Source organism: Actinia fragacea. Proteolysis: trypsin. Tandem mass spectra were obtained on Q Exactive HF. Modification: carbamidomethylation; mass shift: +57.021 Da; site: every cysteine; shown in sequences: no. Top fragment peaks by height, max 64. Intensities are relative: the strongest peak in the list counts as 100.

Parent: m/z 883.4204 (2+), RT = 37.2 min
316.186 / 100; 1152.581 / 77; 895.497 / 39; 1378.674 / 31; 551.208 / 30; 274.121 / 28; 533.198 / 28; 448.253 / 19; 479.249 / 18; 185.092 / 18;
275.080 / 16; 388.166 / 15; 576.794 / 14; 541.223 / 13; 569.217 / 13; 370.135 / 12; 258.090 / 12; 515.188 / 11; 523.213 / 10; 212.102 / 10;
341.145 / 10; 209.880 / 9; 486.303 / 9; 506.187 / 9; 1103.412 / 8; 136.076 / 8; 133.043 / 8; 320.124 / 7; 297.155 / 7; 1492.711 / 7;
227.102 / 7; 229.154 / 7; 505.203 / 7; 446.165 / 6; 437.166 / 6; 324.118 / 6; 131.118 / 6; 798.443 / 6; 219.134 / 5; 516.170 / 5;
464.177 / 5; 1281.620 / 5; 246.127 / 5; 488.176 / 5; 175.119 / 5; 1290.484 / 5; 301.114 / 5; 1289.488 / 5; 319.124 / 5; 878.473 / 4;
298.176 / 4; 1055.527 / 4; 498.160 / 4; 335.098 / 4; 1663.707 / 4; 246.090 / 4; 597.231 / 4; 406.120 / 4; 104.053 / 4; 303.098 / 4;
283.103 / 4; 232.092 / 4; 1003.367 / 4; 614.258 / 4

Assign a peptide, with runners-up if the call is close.
- ICNPEPCPPNTPTLR (99%)

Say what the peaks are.
175.12 -> y1 | 486.30 -> y4 | 798.44 -> y7 | 895.50 -> y8 | 448.25 -> y8^2 | 1055.53 -> y9 | 1152.58 -> y10 | 576.79 -> y10^2 | 1281.62 -> y11 | 1378.67 -> y12 | 1492.71 -> y13 | 274.12 -> b2 | 388.17 -> b3 | 614.26 -> b5 | 878.47 -> y8-17 | 597.23 -> b5-17 | 246.13 -> a2 | 341.15 -> int. NPE | 133.04 -> imm(C(cam))

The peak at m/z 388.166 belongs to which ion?
At m/z 388.166 the ion is b3, which denotes the first 3 residues (ICN), charge 1+.

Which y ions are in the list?
y1, y4, y7, y8, y9, y10, y11, y12 and y13.

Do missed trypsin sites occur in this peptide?
No site was missed.